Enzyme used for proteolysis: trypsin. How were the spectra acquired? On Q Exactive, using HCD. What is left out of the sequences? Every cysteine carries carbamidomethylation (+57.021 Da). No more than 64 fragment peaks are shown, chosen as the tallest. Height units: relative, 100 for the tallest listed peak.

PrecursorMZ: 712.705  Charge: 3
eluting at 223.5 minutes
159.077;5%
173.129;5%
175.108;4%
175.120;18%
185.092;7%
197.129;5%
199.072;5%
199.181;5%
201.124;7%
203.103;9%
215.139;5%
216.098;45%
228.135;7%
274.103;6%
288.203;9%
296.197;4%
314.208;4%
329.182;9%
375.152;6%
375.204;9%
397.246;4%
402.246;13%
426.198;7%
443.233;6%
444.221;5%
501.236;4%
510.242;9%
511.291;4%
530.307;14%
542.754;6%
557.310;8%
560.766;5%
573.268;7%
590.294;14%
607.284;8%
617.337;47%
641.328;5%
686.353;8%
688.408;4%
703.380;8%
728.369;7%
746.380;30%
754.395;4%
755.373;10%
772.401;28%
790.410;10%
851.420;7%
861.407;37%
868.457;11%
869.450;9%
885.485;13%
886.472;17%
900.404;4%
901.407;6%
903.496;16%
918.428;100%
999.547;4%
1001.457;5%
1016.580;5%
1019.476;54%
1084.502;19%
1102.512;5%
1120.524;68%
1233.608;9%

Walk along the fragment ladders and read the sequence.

The neutral mass of the precursor (m/z 712.705, 3+) is 2135.093 Da.

Reading the y ions from the C-terminus, with water plus a proton (19.018) as the start:
y1 175.120: +156.102 = R
y2 288.203: +113.083 = L/I
y3 402.246: +114.043 = N
y4 530.307: +128.061 = Q
y5 617.337: +87.030 = S
y6 746.380: +129.043 = E
y7 861.407: +115.027 = D
y8 918.428: +57.021 = G
y9 1019.476: +101.048 = T
y10 1120.524: +101.048 = T
y11 1233.608: +113.084 = L/I
From the final y ion to the whole peptide (MH+): 902.49 = an unresolved gap

From a start of one proton (1.007), the b ions read from the N-terminal end:
b2 216.098: +215.091 = tentatively N + T, or Q + S, order unknown
b3 329.182: +113.084 = L/I
b5 590.294: +261.112 = tentatively F + N, order unknown
b6 703.380: +113.086 = L/I
b7 790.410: +87.030 = S
b8 903.496: +113.086 = L/I
b9 1016.580: +113.084 = L/I

Together the steps give <gap 215.091>L<gap 261.112>LSLLTTGDESQNLR, with each open stretch written as its mass. L is written for L/I.

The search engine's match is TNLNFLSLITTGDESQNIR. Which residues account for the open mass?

The gap of 215.091 is TN, calculated 215.091.
The gap of 261.112 is NF, calculated 261.111.
The peptide's calculated mass is 2135.086 Da.

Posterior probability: 99%
Annotated peaks:
918.428	y8
1120.524	y10
1019.476	y9
617.337	y5
216.098	b2
861.407	y7
746.380	y6
772.401	b7-H2O
175.120	y1
886.472	b8-NH3
903.496	b8
530.307	y4
590.294	b5
402.246	y3
885.485	b8-H2O
790.410	b7
375.204	internal LNF
510.242	y9^2+
1233.608	y11
203.103	internal TT
329.182	b3
288.203	y2
703.380	b6
686.353	b6-NH3
185.092	internal TT-H2O
573.268	b5-NH3
228.135	internal NL
728.369	y6-H2O
201.124	internal LS
426.198	b4-NH3
274.103	internal TGD
375.152	internal TTGD
901.407	y8-NH3
1016.580	b9
1102.512	y10-H2O
197.129	internal IT-H2O
215.139	internal IT
159.077	internal TG
1001.457	y9-H2O
199.072	b2-NH3
173.129	internal LS-CO
560.766	y10^2+
175.108	internal TT-CO
296.197	internal LSL-H2O
999.547	b9-NH3
501.236	y9-H2O^2+
314.208	internal LSL